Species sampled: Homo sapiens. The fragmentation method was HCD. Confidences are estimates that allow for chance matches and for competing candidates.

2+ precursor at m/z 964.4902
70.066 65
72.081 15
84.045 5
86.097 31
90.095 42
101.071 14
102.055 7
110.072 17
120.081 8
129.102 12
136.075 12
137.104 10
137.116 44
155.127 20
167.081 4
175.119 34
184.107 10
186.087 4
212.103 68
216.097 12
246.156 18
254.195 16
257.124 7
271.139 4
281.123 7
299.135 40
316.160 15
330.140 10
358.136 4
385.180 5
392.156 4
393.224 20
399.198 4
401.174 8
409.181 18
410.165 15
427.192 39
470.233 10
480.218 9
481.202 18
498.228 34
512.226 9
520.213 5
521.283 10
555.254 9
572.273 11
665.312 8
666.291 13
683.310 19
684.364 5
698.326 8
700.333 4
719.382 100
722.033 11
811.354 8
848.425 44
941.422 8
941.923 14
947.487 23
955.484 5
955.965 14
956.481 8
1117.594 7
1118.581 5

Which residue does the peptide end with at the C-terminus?
Arginine (R).

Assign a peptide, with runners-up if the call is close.
PNSQAGQQGLVEPTQFAR
Certainty: near certain
Alternatives: none found

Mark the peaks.
y1 +R: 175.12
y2 +A: 246.16
y3 +F: 393.22
y4 +Q: 521.28
y6 +PT: 719.38
y7 +E: 848.43
y8 +V: 947.49
y10 +GL: 1117.59
b2 +PN: 212.10
b3 +S: 299.14
b4 +Q: 427.19
b5 +A: 498.23
b6 +G: 555.25
b7 +Q: 683.31
b3-H2O: 281.12
b4-H2O: 409.18
b4-NH3: 410.17
b5-H2O: 480.22
b5-NH3: 481.20
a2: 184.11
a3: 271.14
a4: 399.20
a5: 470.23
precursor-H2O++: 955.48
precursor-NH3++: 955.97
GQ internal: 186.09
SQ internal: 216.10
QQ internal: 257.12
NSQ internal: 330.14
QAGQ internal: 385.18
NSQA internal: 401.17
immonium P: 70.07
immonium V: 72.08
immonium E-H2O: 84.05
immonium L/I: 86.10
immonium Q: 101.07
immonium E: 102.06
immonium F: 120.08